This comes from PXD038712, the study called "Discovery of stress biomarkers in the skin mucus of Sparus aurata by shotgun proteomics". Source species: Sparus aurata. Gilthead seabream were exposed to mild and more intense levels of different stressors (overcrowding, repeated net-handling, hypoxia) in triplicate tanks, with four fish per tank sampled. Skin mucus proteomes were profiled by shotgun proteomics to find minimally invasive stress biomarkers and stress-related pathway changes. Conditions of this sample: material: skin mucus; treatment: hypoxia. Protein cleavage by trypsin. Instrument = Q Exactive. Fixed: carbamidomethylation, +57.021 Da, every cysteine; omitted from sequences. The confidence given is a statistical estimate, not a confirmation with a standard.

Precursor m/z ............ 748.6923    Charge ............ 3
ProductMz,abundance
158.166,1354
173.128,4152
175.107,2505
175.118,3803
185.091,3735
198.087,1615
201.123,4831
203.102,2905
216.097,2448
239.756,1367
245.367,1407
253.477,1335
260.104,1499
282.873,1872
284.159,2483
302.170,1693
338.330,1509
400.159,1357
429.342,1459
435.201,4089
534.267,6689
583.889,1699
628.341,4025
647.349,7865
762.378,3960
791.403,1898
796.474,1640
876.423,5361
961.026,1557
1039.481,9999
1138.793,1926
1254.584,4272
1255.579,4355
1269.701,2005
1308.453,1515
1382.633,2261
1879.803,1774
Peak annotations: {"173.128": "int TV-CO", "175.107": "a2", "175.118": "y1", "185.091": "b2-H2O", "198.087": "int QS-H2O", "201.123": "int TV", "203.102": "b2", "216.097": "int QS", "260.104": "int MQ", "284.159": "b3-H2O", "302.170": "b3", "435.201": "y3", "647.349": "y5", "762.378": "y6", "876.423": "y7", "1039.481": "y8", "1254.584": "y10", "1255.579": "y10 M+1", "1382.633": "y11"}
Candidates, best first:
1) TTVTMQSIQSQYNDIVMER, probability 99%
Mods: none | Chemical formula: C93H154N26O34S2 | Monoisotopic mass: 2243.0562 Da | Precursor mass error: -0.5 ppm | Bonds covered: 10 of 18 | Protein: Desmoplakin b (LOC115591463, A0A671W225) | Taxon: Sparus aurata | Measured neutral mass: 2243.055 Da